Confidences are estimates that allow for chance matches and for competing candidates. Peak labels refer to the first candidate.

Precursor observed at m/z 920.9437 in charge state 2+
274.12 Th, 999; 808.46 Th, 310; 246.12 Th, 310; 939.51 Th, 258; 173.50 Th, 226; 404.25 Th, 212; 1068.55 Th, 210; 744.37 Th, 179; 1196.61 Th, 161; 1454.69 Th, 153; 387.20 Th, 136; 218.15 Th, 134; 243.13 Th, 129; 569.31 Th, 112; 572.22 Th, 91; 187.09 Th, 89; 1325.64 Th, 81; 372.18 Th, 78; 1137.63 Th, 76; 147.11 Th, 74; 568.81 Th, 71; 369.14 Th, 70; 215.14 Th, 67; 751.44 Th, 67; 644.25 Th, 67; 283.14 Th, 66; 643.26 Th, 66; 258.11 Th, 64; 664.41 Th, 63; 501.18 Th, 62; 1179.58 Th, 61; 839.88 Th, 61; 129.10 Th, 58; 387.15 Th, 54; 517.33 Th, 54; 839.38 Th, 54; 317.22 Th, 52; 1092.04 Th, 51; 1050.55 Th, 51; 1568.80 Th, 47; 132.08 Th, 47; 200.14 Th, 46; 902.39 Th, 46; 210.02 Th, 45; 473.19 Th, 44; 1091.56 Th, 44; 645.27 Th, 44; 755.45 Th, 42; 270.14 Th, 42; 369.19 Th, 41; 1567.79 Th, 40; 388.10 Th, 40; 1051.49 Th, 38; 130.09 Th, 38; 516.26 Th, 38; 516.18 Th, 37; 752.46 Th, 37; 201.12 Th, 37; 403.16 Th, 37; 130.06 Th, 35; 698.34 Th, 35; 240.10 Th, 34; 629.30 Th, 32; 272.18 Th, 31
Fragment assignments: y1 +K (147.11); y2 +A (218.15); y3 +V (317.22); y4 +S (404.25); y5 +L (517.33); y6 +F (664.41); y7 +S (751.44); y8 +G (808.46); y9 +M (939.51); y10 +E (1068.55); y11 +Q (1196.61); y12 +E (1325.64); y13 +E (1454.69); y14 +I (1567.79); b2 +SW (274.12); b3 +I (387.20); b7 (902.39); y1-H2O (129.10); y1-NH3 (130.09); y2-H2O (200.14); y2-NH3 (201.12); y10-H2O (1050.55); y11-NH3 (1179.58); b3-H2O (369.19); a2 (246.12); internal IE-CO (215.14); internal EQ-H2O (240.10); internal IE (243.13); internal EQ (258.11); internal EEQ-H2O (369.14); internal IEE (372.18); internal EEQ (387.15); y14 isotope (1568.80)
Peptide: SWIEEQEMGSFLSVAK (99%)
Modified residues: none; Molecular formula: C82H125N19O27S; Explained intensity: 69%; Backbone bonds with an ion: 14 of 15; Protein match: Cytosol aminopeptidase (Lap3, Q9CPY7); Position in protein: 238-253; Residues whose order the peaks leave open: S1-W2

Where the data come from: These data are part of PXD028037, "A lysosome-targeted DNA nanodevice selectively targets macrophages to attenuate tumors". The sample was taken from Mus musculus. Protein cleavage by trypsin. Acquisition: HCD on Orbitrap Fusion Lumos.